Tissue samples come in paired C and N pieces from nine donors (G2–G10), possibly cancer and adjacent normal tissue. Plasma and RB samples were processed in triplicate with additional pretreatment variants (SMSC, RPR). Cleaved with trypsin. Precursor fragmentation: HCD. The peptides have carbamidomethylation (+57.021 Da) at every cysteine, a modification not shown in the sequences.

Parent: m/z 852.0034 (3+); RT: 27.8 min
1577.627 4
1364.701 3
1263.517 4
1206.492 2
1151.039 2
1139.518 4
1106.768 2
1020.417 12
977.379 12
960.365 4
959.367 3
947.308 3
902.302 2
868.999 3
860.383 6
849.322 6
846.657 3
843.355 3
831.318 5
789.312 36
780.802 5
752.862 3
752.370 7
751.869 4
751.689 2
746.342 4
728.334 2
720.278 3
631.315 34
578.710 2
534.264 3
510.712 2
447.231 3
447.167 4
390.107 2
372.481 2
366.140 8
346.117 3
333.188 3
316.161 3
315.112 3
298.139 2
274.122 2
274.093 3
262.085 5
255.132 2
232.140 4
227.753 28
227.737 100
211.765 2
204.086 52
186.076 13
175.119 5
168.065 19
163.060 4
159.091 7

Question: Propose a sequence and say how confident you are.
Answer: TCGQCLEQPGCGWCNDPSNTGR
Assignment confidence: 99%

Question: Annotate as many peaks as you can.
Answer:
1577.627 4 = y14
1364.701 3 = n/a
1263.517 4 = y11
1206.492 2 = y10
1151.039 2 = n/a
1139.518 4 = n/a
1106.768 2 = n/a
1020.417 12 = y9
977.379 12 = b8
960.365 4 = n/a
959.367 3 = b8-H2O
947.308 3 = n/a
902.302 2 = n/a
868.999 3 = n/a
860.383 6 = y8
849.322 6 = b7
846.657 3 = n/a
843.355 3 = y8-NH3
831.318 5 = b7-H2O
789.312 36 = y14 2+
780.802 5 = y14-NH3 2+
752.862 3 = n/a
752.370 7 = n/a
751.869 4 = n/a
751.689 2 = n/a
746.342 4 = y7
728.334 2 = y7-H2O
720.278 3 = b6
631.315 34 = y6
578.710 2 = n/a
534.264 3 = y5
510.712 2 = y9 2+
447.231 3 = y4
447.167 4 = b4
390.107 2 = CND internal
372.481 2 = n/a
366.140 8 = n/a
346.117 3 = CGQ internal
333.188 3 = y3
316.161 3 = y6 2+
315.112 3 = PGC internal
298.139 2 = n/a
274.122 2 = n/a
274.093 3 = n/a
262.085 5 = b2
255.132 2 = n/a
232.140 4 = y2
227.753 28 = n/a
227.737 100 = n/a
211.765 2 = n/a
204.086 52 = n/a
186.076 13 = n/a
175.119 5 = y1
168.065 19 = n/a
163.060 4 = n/a
159.091 7 = W immonium